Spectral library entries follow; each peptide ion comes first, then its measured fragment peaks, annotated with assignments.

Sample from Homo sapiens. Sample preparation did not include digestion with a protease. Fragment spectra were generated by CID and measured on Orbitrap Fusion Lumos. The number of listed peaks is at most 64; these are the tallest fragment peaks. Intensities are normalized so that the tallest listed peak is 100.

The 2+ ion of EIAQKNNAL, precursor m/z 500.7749
151.085 <8>
178.254 <5>
178.264 <10>
196.144 <8>
197.128 <5>
200.103 <8> int. AQ
203.139 <3> y2
215.139 <7> a2
224.139 <6>
227.102 <4>
243.133 <6> b2
296.160 <8> b3-H2O
336.155 <4>
344.191 <4> y6++
358.196 <9>
371.196 <5> y7-NH3++
379.710 <15> y7++
390.682 <4>
390.705 <17> b7-H2O++
417.708 <8>
417.745 <3>
418.205 <4>
424.218 <14> b4-H2O
426.221 <100> b8-H2O++
426.257 <8>
427.215 <5>
428.223 <6> int. KNNA
435.195 <7>
435.227 <29> b8++
435.263 <9>
435.759 <7>
436.774 <4>
443.754 <3>
473.679 <5>
474.252 <6>
474.743 <8>
482.728 <4>
482.763 <16>
482.801 <13>
483.256 <31>
483.294 <18>
484.286 <6>
503.731 <7>
542.292 <9> y5-NH3
559.319 <29> y5
560.272 <19>
605.792 <4>
610.795 <3>
614.798 <4>
624.284 <9>
625.279 <5>
631.375 <13>
653.787 <8>
662.301 <17>
678.285 <6>
687.377 <8> y6
758.414 <29> y7
759.480 <13>
760.474 <6>
780.399 <14> b7-H2O
834.409 <6>
851.359 <7>
851.436 <19> b8-H2O
869.448 <5> b8
Est. probability: 99%

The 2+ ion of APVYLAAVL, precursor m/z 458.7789
132.102 <3> y1
133.085 <1>
151.082 <2>
177.111 <1>
178.263 <5>
202.107 <2>
231.169 <6> y2
239.094 <3>
284.185 <1>
284.683 <2>
295.102 <1>
319.205 <1>
337.216 <2>
347.199 <1>
355.226 <2>
365.210 <2>
369.120 <10>
371.225 <2>
373.243 <4> y4
383.222 <2>
384.735 <2>
393.230 <12>
401.674 <2>
404.257 <1>
405.191 <1>
405.257 <2>
412.283 <2>
414.297 <3>
415.253 <2>
422.216 <1>
422.268 <3>
423.163 <3>
423.200 <7>
423.236 <3>
431.226 <1> b4
434.778 <1>
440.107 <2>
440.236 <1>
440.278 <45>
441.138 <1>
441.174 <4>
441.210 <10>
441.245 <3>
443.672 <1>
461.572 <2>
462.989 <1>
467.966 <2>
468.133 <1>
471.882 <1>
475.135 <1>
494.178 <2>
506.286 <1>
526.825 <1>
534.341 <1>
544.312 <5> b5
578.945 <1>
592.155 <1>
610.935 <1>
615.349 <2> b6
647.449 <1>
685.389 <2>
686.386 <18> b7
785.454 <100> b8
802.342 <10>
Est. probability: 95%
Next best: APVYLAAVI (prob. 5%)

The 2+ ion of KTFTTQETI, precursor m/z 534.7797
151.080 <8>
178.264 <11>
182.081 <7>
230.149 <8> b2
233.149 <24> y2
242.149 <7>
338.182 <11>
339.165 <8>
344.181 <12> y3-H2O
356.192 <35>
360.194 <35> b3-NH3
362.191 <9> y3
377.218 <9> b3
402.212 <8>
409.218 <14>
416.207 <17>
419.191 <25>
446.723 <13>
451.222 <14>
455.262 <14>
459.263 <30>
459.721 <16>
460.228 <36> b8-H2O++
467.224 <10>
468.207 <16>
468.729 <9>
469.234 <54> b8++
478.266 <27> b4
490.249 <23> y4
502.773 <13>
502.788 <13>
503.647 <10>
507.765 <23>
511.662 <9>
511.781 <16>
513.269 <9>
516.268 <42>
516.651 <8>
516.771 <100>
517.764 <19>
561.304 <9> b5-H2O
565.309 <8>
579.314 <31> b5
583.320 <23>
585.262 <11>
591.298 <20> y5
596.267 <8>
692.343 <17> y6
694.351 <16>
695.339 <25>
707.372 <34> b6
712.361 <8>
714.304 <9>
791.357 <8>
808.438 <10>
809.368 <9>
826.403 <20>
836.414 <62> b7
839.410 <18> y7
886.245 <12>
904.438 <14>
919.447 <12> b8-H2O
922.450 <10> y8-H2O
937.462 <97> b8
Est. probability: 99%

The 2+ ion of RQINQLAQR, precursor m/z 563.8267
151.053 <6>
151.073 <7>
151.085 <46>
151.096 <7>
175.118 <19> y1
178.261 <83>
268.139 <8> b2-NH3
391.199 <18>
459.201 <8>
475.002 <6>
499.705 <32>
507.338 <6>
517.042 <6>
517.874 <6>
532.271 <19>
533.227 <100>
534.298 <11>
537.787 <6>
538.299 <8>
539.365 <6>
539.464 <14>
541.139 <21>
541.307 <22>
541.472 <6>
542.589 <15>
542.919 <12>
543.248 <6>
543.792 <7>
545.246 <8>
545.338 <6>
545.736 <7>
545.824 <7>
545.867 <7>
546.271 <6>
546.311 <14>
546.467 <15>
546.797 <23>
547.258 <6>
554.266 <6>
554.756 <6>
555.356 <6>
572.253 <7>
573.196 <7>
593.122 <6>
594.709 <7>
601.930 <6>
624.309 <6>
640.353 <15> b5
671.002 <8>
708.412 <6>
720.310 <19>
725.437 <6> a6
729.399 <15> y6
753.435 <19> b6
807.443 <7> b7-NH3
824.472 <29> b7
839.398 <7>
842.479 <30> y7
924.538 <7> a8
935.508 <13> b8-NH3
952.533 <25> b8
953.526 <27> y8-NH3
970.535 <29> y8
1067.589 <14>
Est. probability: 99%

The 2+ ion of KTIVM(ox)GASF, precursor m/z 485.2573
145.049 <1>
151.081 <4>
166.086 <10> y1
166.159 <3>
173.128 <3>
178.259 <10>
182.080 <1>
202.107 <36>
207.112 <2>
227.139 <3>
228.123 <1>
230.149 <1> b2
235.107 <5> y2-H2O
245.149 <1>
253.118 <22> y2
284.166 <1>
284.185 <100>
284.204 <2>
285.180 <24>
311.196 <1>
324.216 <8>
332.160 <6>
343.234 <3> b3
363.165 <7> y4-H2O
367.258 <14>
381.177 <6> y4
384.735 <57>
385.269 <19>
393.711 <3> b8-H2O++
402.211 <6>
424.018 <4>
442.301 <22> b4
444.254 <1>
453.252 <4>
462.254 <3>
465.887 <1>
466.670 <1>
467.215 <3>
467.247 <6>
468.292 <3>
470.750 <1>
510.202 <4> y5-H2O
514.766 <3>
515.247 <1>
516.246 <1>
528.212 <18> y5
542.805 <1>
567.365 <2>
581.296 <1>
581.800 <3>
589.338 <14> b5
608.298 <3>
627.280 <9> y6
662.265 <2>
685.390 <14>
717.396 <38> b7
728.429 <4>
740.363 <1> y7
756.255 <6>
769.423 <11>
786.414 <3> b8-H2O
804.428 <36> b8
823.404 <2> y8-H2O
852.430 <1>
Est. probability: 99%

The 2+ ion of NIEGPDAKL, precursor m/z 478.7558
151.082 <9>
178.254 <10>
178.264 <14>
200.139 <40> a2
219.149 <23>
228.134 <28> b2
247.143 <14>
260.196 <4> y2
331.233 <6> y3
346.166 <4>
355.171 <4>
357.176 <14> b3
375.202 <5>
412.272 <4>
421.236 <8>
441.260 <4>
457.225 <5>
460.731 <5>
460.880 <4>
461.188 <6>
461.233 <5>
485.660 <4>
487.295 <5>
489.629 <7>
489.756 <4>
492.699 <5>
492.762 <6>
492.865 <4>
492.931 <4>
502.147 <6>
502.287 <7>
503.066 <4>
504.371 <5>
507.406 <5>
509.301 <4>
510.527 <5>
511.134 <4>
511.905 <4>
514.080 <5>
516.858 <6>
518.634 <7>
518.746 <5>
519.079 <4>
522.023 <4>
526.135 <4>
529.147 <4>
538.974 <4>
543.311 <5> y5
545.931 <5>
570.991 <4>
575.997 <4>
580.129 <5>
581.276 <14>
600.334 <34> y6
616.778 <8>
626.278 <5> b6
680.285 <5> b7-NH3
681.403 <5>
709.336 <52>
711.373 <16>
729.376 <100> y7
792.398 <4>
825.409 <6> b8
852.444 <7>
Est. probability: 98%